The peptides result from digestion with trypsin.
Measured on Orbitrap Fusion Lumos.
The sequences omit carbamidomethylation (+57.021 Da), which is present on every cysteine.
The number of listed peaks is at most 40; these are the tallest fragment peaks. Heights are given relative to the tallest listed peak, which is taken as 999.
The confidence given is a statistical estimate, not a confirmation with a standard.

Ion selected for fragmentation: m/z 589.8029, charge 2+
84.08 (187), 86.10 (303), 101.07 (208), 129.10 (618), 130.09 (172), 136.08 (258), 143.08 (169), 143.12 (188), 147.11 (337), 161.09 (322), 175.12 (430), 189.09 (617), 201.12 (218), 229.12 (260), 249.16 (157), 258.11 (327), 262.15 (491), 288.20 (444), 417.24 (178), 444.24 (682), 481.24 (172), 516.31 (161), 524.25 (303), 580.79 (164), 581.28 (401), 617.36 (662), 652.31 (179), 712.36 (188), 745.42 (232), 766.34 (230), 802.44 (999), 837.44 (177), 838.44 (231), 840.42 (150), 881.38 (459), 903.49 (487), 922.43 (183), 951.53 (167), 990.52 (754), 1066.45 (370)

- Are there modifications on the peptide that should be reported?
  No, none to report.

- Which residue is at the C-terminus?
  That is arginine (R).

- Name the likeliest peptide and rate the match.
  1) TSSTGQTVELR [very high, 99%]

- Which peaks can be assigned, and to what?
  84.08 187 unassigned
86.10 303 imm. L/I
101.07 208 imm. Q
129.10 618 unassigned
130.09 172 unassigned
136.08 258 unassigned
143.08 169 unassigned
143.12 188 unassigned
147.11 337 unassigned
161.09 322 a2
175.12 430 y1
189.09 617 b2
201.12 218 internal TV
229.12 260 internal VE
249.16 157 unassigned
258.11 327 b3-H2O
262.15 491 unassigned
288.20 444 y2
417.24 178 y3
444.24 682 unassigned
481.24 172 unassigned
516.31 161 y4
524.25 303 unassigned
580.79 164 precursor-H2O²⁺
581.28 401 precursor-NH3²⁺
617.36 662 y5
652.31 179 unassigned
712.36 188 unassigned
745.42 232 y6
766.34 230 unassigned
802.44 999 y7
837.44 177 unassigned
838.44 231 unassigned
840.42 150 unassigned
881.38 459 unassigned
903.49 487 y8
922.43 183 unassigned
951.53 167 unassigned
990.52 754 y9
1066.45 370 unassigned

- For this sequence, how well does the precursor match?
  We calculate m/z 589.8042, so the error is -2.2 ppm.

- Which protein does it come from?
  Trypsin (CTM58_04345, A0A2M8TTV5), residues 502 to 512; number of other genes with the same peptide: 13.